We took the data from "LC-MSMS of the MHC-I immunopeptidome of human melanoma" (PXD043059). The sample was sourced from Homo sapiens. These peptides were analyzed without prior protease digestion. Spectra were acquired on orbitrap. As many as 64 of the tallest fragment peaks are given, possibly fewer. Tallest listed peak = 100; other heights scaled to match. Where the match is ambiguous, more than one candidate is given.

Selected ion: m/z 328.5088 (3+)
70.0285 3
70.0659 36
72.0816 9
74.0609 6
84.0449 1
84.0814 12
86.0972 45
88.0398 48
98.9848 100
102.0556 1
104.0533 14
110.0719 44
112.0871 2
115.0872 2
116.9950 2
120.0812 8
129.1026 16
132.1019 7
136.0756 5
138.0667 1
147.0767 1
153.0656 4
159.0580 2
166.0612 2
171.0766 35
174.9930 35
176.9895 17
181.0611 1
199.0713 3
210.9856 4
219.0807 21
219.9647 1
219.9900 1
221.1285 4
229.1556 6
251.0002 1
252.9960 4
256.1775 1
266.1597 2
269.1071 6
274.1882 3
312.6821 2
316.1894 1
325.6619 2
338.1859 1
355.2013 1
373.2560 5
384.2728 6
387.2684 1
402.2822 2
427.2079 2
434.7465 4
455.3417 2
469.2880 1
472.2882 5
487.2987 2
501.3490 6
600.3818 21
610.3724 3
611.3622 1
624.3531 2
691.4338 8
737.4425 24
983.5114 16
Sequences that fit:
#1 DMHKRSPL - 0.99
Calculated mass: 982.5018 Da
Bonds covered: 7 of 7
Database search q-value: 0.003
Protein: Histone-lysine N-methyltransferase 2A (KMT2A, Q03164)
Location: 689-696
Measured neutral mass: 982.505 Da
Residues whose order the peaks leave open: none
Fragment ions: a1 (88.0398), immonium L/I (86.0972), immonium H (110.0719), immonium P (70.0659), y6 (737.4425), y5 (600.3818), a2 (219.0807), precursor (983.5114), immonium M (104.0533), immonium K-NH3 (84.0814), y1 (132.1019), internal MH (269.1071), y2 (229.1556), y4 (472.2882), y7²⁺ (434.7465), immonium R-NH3 (112.0871), b5-H2O²⁺ (325.6619), internal HK (266.1597), y3 (316.1894), internal KRSP (469.2880)